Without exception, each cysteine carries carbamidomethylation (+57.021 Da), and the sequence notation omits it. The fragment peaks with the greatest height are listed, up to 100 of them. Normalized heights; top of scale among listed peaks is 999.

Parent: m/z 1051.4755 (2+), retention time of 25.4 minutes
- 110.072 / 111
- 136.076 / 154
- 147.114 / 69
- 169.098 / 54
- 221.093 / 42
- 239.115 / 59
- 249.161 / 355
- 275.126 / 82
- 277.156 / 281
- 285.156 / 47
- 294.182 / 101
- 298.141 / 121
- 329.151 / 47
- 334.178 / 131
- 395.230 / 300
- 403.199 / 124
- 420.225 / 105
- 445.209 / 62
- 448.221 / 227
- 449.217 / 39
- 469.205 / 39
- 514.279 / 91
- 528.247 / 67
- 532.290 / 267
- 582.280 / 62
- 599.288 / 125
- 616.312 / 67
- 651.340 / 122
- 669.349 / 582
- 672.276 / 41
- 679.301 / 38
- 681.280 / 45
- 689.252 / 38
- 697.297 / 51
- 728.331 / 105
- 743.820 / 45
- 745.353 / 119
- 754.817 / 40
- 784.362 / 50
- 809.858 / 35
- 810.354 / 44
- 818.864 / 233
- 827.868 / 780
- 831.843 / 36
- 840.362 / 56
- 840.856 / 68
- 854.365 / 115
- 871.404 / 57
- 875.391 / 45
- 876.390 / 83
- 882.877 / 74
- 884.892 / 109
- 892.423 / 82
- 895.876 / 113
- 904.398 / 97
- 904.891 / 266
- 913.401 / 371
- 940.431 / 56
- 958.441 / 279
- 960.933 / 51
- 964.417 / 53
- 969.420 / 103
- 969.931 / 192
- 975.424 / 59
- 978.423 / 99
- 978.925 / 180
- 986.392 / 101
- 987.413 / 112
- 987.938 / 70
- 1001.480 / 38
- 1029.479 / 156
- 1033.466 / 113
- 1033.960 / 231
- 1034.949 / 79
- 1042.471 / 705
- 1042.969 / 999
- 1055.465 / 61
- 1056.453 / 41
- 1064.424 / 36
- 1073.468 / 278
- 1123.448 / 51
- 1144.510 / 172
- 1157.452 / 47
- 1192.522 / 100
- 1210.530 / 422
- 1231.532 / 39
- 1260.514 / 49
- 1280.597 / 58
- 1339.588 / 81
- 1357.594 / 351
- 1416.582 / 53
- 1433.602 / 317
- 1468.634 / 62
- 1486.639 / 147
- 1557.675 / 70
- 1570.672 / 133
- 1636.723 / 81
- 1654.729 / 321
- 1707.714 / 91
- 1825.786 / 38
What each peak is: 147.114 = y1 +K; 294.182 = y2 +F; 395.230 = y3 +T; 532.290 = y4 +H; 669.349 = y5 +H; 871.404 = y7 +SD; 958.441 = y8 +S; 1073.468 = y9 +D; 1210.530 = y10 +H; 1357.594 = y11 +F; 679.301 = y11++; 1486.639 = y12 +E; 743.820 = y12++; 1557.675 = y13 +A; 1654.729 = y14 +P; 827.868 = y14++; 884.892 = y15++ +N; 1825.786 = y16 +G; 913.401 = y16++; 277.156 = b2 +YL; 334.178 = b3 +G; 448.221 = b4 +N; 616.312 = b6 +PA; 745.353 = b7 +E; 892.423 = b8 +F; 1029.479 = b9 +H; 1144.510 = b10 +D; 1231.532 = b11 +S; 1433.602 = b13 +SD; 1570.672 = b14 +H; 1707.714 = b15 +H; 854.365 = b15++; 904.891 = b16++ +T; 978.423 = b17++ +F; 514.279 = y4-H2O; 651.340 = y5-H2O; 940.431 = y8-H2O; 1055.465 = y9-H2O; 1192.522 = y10-H2O; 1339.588 = y11-H2O; 1468.634 = y12-H2O; 1636.723 = y14-H2O; 818.864 = y14-H2O++; 904.398 = y16-H2O++; 960.933 = y17-H2O++; 528.247 = b5-NH3; 599.288 = b6-NH3; 728.331 = b7-NH3; 875.391 = b8-NH3; 1416.582 = b13-NH3; 895.876 = b16-H2O++; 969.420 = b17-H2O++; 249.161 = a2; 420.225 = a4; 1001.480 = a9; 1042.471 = p-H2O++; 1042.969 = p-NH3++; 169.098 = int(PA); 239.115 = int(HT); 275.126 = int(HH); 285.156 = int(LGN); 298.141 = int(PAE); 445.209 = int(PAEF); 697.297 = int(PAEFHD); 110.072 = Imm-H; 136.076 = Imm-Y; 978.925 = b17++ 13C
Possible peptides:
1) YLGNPAEFHDSSDHHTFK | very high, 99%
Chemical formula: C94H128N26O30
Monoisotopic mass: 2100.9290 Da
Protein match: Reticulocalbin-1 (RCN1, Q15293)
Position in protein: 148-165
Precursor neutral mass: 2100.936 Da
Order taken from the database: Y1-L2, S12-D13

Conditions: The sample was prepared from Homo sapiens. How were the ions fragmented? By HCD.